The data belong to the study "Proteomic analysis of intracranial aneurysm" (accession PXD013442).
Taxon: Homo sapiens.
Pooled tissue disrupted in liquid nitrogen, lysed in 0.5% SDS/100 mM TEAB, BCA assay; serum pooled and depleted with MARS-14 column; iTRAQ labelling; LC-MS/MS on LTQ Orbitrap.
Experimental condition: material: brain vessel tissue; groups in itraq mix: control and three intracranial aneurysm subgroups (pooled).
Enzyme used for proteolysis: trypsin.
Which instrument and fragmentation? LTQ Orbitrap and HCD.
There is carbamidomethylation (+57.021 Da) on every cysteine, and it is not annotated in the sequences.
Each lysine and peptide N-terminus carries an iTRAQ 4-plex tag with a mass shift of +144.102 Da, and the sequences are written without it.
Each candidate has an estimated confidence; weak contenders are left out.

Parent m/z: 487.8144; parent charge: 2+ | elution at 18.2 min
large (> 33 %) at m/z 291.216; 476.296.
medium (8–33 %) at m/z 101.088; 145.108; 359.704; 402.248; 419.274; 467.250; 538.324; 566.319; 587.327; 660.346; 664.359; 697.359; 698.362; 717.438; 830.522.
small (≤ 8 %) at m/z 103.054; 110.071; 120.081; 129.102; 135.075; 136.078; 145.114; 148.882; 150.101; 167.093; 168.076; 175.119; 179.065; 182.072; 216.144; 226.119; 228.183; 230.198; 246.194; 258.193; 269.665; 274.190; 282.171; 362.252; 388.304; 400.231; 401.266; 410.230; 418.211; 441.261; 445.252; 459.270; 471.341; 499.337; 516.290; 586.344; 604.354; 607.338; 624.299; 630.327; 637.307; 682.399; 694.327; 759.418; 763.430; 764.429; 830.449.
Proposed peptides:
1) ILQGGAK, near certain
PTMs: only the fixed ones
Molecular formula: C38[13C]6H79N11[15N]2O11
Calculated monoisotopic mass: 973.6164 Da
Share of listed intensity explained: 50%
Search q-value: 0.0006
Source protein: Stomatin (STOM, P27105)
Organism: Homo sapiens
Order taken from the database: none
Fragment annotation:
  145.11 whole tag
  230.20 a1
  258.19 b1
  274.19 y1-NH3
  291.22 y1
  362.25 y2
  401.27 y3-H2O
  402.25 y3-NH3
  419.27 y3
  459.27 y4-NH3
  471.34 a3
  476.30 y4
  499.34 b3
  587.33 y5-NH3
  604.35 y5
  717.44 y6